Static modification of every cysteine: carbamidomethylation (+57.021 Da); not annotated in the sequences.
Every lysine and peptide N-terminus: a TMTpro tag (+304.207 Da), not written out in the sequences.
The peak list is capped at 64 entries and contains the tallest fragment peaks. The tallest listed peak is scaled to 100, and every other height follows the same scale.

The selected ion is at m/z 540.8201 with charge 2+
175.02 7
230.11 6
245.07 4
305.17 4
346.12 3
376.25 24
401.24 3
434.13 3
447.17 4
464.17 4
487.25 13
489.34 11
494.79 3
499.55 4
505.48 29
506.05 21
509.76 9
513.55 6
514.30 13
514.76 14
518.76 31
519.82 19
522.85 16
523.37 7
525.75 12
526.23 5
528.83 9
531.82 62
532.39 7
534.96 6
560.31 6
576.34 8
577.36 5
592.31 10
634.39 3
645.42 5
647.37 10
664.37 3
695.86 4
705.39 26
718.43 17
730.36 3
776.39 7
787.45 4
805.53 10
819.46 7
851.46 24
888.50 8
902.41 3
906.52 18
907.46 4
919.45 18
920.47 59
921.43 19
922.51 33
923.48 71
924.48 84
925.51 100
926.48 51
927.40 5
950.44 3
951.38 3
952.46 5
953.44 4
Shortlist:
1. ALGTASTR [secure, 99%]
Formula: C39[13C]7H82N12[15N]2O15 | Monoisotopic mass: 1079.6260 Da | Mass error: -0.3 ppm | Matched intensity: 21% | Backbone bonds with an ion: 6 of 7 | Protein match: Methylenetetrahydrofolate reductase (metF, A0ABY3WSP2) | Location: 2-9 | Precursor neutral mass: 1079.626 Da
Interpreted peaks:
175.02  y1
346.12  y3-NH3
376.25  b1
489.34  b2
531.82  p-H2O++
592.31  y6
647.37  b4
705.39  y7
718.43  b5
787.45  b6-H2O
805.53  b6
888.50  b7-H2O
906.52  b7
907.46  b7 iso1

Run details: Biological source: Streptomyces formicae. Sample conditions: material: whole-cell biomass; medium: SFM agar; time: 5 days growth. The proteins underwent trypsin digestion. Spectra were recorded on Orbitrap Eclipse using CID fragmentation. MS2 resolution: low (0.5 m/z tolerance).